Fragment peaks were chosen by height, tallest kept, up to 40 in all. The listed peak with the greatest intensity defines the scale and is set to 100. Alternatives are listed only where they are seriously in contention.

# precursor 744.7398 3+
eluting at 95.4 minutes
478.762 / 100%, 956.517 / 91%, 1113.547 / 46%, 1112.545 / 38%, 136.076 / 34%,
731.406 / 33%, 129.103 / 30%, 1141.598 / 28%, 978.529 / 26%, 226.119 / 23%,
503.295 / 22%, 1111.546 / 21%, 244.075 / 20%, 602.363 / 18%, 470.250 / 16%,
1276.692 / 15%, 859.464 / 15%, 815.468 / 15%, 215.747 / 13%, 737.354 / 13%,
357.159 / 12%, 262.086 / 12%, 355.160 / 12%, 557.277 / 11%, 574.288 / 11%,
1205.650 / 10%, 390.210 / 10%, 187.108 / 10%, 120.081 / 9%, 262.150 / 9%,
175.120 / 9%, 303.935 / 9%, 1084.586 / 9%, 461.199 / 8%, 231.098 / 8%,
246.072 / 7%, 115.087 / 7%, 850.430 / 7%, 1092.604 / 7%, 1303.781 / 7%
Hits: {"KIPFTDIYIGGAPQEVLQSR": "very strong"}
PTMs: none; Monoisotopic mass: 2231.1950 Da; Backbone bonds with an ion: 12 of 19; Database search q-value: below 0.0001; Protein match: Laminin subunit alpha-4 (Lama4, P97927); Residues: 1162-1181; Taxon: Mus musculus; Observed mass: 2231.198 Da
What each peak is:
- 120.081: immonium F
- 136.076: immonium Y
- 175.120: y1
- 226.119: internal-PQ
- 262.150: y2
- 355.160: internal-PQE
- 390.210: y3
- 470.250: y8-NH3²⁺
- 478.762: y8²⁺
- 503.295: y4
- 574.288: internal-PFTDI
- 602.363: y5
- 731.406: y6
- 737.354: internal-PFTDIY
- 815.468: b7
- 859.464: y7
- 956.517: y8
- 978.529: b8
- 1141.598: y11
- 1205.650: b11
- 1276.692: b12

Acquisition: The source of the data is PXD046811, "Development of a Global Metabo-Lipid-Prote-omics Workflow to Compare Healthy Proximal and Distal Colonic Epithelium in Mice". Derived from Mus musculus. The proteins had been digested by trypsin. The measurements used Q Exactive HF-X as the mass spectrometer and HCD for fragmentation.